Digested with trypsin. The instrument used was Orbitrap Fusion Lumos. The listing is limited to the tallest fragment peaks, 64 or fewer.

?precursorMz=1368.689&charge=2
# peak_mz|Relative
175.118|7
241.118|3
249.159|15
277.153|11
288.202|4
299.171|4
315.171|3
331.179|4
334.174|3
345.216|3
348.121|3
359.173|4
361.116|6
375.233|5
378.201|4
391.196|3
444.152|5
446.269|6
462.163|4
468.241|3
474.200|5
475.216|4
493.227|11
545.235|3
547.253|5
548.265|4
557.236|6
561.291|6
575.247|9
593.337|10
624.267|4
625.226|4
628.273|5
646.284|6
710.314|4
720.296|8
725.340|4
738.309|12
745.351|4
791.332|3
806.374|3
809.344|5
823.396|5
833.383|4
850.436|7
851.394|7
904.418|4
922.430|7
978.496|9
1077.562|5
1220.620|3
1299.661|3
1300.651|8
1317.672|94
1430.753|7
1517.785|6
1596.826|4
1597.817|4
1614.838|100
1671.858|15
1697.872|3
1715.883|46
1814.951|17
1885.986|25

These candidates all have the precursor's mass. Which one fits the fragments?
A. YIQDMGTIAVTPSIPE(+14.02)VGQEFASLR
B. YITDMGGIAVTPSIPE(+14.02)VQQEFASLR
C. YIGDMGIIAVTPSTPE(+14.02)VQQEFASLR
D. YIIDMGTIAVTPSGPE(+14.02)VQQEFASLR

B
A count of matched b and y ions gives 10 for A, 23 for B, 12 for C and 11 for D.

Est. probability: 90%
Marked peaks:
ion	m/z
y1	175.118
internal PE(+14.02)	241.118
a2	249.159
b2	277.153
y2	288.202
internal GGIA	299.171
internal TDM	348.121
internal MGGI	359.173
internal DMGG	361.116
y3	375.233
b3	378.201
y4	446.269
internal PE(+14.02)VQ	468.241
b4-H2O	475.216
b4	493.227
y5	593.337
b5	624.267
a7	710.314
b7-H2O	720.296
internal PE(+14.02)VQQE	725.340
b7	738.309
a8	823.396
b8-H2O	833.383
y7	850.436
b8	851.394
b9-H2O	904.418
b9	922.430
y8	978.496
y9	1077.562
y10	1220.620
y11-H2O	1299.661
y11-NH3	1300.651
y11	1317.672
y12	1430.753
y13	1517.785
y14-H2O	1596.826
y14-NH3	1597.817
y14	1614.838
y15-H2O	1697.872
y15	1715.883
y16	1814.951
y17	1885.986